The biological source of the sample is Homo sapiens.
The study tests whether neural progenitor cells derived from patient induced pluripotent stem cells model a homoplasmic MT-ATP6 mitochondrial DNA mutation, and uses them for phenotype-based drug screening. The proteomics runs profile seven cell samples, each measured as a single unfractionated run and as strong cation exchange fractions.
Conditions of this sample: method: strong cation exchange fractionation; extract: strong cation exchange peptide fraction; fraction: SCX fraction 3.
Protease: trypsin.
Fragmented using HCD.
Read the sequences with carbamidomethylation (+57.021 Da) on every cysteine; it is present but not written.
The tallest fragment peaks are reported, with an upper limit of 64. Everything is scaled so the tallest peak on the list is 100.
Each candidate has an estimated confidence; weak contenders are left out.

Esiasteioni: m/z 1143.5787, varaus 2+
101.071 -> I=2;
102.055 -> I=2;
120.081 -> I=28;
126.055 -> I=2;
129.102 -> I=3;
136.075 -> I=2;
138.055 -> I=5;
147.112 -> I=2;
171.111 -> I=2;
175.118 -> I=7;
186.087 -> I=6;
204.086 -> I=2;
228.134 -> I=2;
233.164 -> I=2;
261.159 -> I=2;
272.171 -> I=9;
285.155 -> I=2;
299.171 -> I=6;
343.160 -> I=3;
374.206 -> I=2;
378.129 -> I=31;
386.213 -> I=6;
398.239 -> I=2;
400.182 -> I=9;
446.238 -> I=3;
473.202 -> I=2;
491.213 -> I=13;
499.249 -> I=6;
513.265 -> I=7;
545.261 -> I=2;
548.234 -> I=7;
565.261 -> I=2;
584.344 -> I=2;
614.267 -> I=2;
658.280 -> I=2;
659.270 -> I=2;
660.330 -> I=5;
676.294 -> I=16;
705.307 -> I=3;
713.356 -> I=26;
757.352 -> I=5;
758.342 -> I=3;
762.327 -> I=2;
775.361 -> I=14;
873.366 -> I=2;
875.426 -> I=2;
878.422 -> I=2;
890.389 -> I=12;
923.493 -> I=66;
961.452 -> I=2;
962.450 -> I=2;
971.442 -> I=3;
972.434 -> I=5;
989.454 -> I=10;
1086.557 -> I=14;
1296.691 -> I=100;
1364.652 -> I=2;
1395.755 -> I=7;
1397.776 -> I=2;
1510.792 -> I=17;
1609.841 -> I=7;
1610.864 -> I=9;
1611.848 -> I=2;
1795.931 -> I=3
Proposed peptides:
  DDFLGQVDVPLYPLPTENPR selected as M+1 (0.90)
Formula: C104H157N25O33
Calculated monoisotopic mass: 2284.1376 Da
Intensity explained: 87%
Cleavages seen: 13 of 19
Protein's organism: Homo sapiens
Matched peaks: [(101.071, "Q immonium"), (102.055, "E immonium"), (120.081, "F immonium"), (136.075, "Y immonium"), (171.111, "internal-LG"), (175.118, "y1"), (186.087, "internal-GQ"), (228.134, "internal-QV"), (233.164, "internal-FL-CO"), (261.159, "internal-FL"), (272.171, "y2"), (285.155, "internal-GQV"), (299.171, "internal-LGQ"), (343.160, "internal-QVD"), (374.206, "internal-PLY"), (378.129, "b3"), (386.213, "y3"), (398.239, "internal-LGQV"), (400.182, "internal-GQVD"), (446.238, "internal-FLGQ"), (473.202, "b4-H2O"), (491.213, "b4"), (548.234, "b5"), (584.344, "internal-PLYPL"), (658.280, "b6-H2O"), (659.270, "b6-NH3"), (676.294, "b6"), (713.356, "y6"), (757.352, "b7-H2O"), (775.361, "b7"), (873.366, "b8-NH3"), (890.389, "b8"), (923.493, "y8"), (971.442, "b9-H2O"), (972.434, "b9-NH3"), (989.454, "b9"), (1086.557, "y9"), (1296.691, "y11"), (1395.755, "y12"), (1510.792, "y13"), (1609.841, "y14")]